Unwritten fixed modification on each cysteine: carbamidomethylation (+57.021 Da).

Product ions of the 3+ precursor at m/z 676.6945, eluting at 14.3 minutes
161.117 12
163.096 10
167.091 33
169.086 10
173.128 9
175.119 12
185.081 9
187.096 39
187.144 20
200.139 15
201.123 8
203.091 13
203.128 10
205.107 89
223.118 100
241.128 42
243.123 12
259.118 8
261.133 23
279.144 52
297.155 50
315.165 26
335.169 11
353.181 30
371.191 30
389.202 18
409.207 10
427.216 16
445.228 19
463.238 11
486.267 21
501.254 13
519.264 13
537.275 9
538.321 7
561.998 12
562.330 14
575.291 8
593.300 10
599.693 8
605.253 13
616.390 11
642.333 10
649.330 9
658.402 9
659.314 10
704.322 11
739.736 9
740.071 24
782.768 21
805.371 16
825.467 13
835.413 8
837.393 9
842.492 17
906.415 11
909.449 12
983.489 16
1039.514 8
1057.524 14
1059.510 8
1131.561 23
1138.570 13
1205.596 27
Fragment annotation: none made
Matches: not identified
Observed mass: 2027.062 Da

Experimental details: Source species: Drosophila melanogaster. Ovaries lysed in SDS, acetone precipitated, urea denatured, reduced, alkylated, trypsin digested; biotinylated peptides enriched on streptavidin beads and eluted with acetonitrile/TFA; label-free LC-MS/MS on Orbitrap Eclipse. Digestion enzyme: trypsin. Peptides were fragmented with HCD and the spectra were recorded on Orbitrap Eclipse.